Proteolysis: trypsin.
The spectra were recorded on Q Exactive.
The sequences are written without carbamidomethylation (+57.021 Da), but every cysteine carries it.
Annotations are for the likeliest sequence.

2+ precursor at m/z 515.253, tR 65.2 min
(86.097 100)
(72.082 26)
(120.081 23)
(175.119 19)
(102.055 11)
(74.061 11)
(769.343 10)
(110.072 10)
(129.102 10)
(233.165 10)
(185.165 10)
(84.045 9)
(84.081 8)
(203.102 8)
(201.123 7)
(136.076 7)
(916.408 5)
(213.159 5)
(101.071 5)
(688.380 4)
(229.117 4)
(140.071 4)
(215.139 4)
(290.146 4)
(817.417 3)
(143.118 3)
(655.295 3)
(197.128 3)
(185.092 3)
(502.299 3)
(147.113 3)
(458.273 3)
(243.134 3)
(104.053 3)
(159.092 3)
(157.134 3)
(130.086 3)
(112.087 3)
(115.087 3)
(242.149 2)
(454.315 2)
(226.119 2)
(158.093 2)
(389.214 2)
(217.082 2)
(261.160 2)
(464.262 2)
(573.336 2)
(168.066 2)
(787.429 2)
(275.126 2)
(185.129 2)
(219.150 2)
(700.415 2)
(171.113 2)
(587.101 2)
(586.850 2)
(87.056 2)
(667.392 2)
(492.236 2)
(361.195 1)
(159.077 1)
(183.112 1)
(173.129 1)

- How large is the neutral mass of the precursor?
  (m/z − 1.00728) × 2 = 1028.491 Da.

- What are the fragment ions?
  86.10 = immonium L/I; 120.08 = immonium F; 175.12 = y1; 769.34 = y5; 233.17 = a2; 136.08 = immonium Y; 916.41 = y6; 655.30 = y4; 104.05 = immonium M; 159.09 = immonium W; 112.09 = immonium R-NH3; 158.09 = y1-NH3; 261.16 = b2; 87.06 = immonium N; 492.24 = y3; 361.20 = y2

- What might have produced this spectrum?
  1. IFNYMWR (confidence 0.99)

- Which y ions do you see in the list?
  y1, y2, y3, y4, y5 and y6.

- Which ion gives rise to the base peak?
  The peak at m/z 86.097 comes from immonium L/I, that is, the immonium ion of leucine or isoleucine.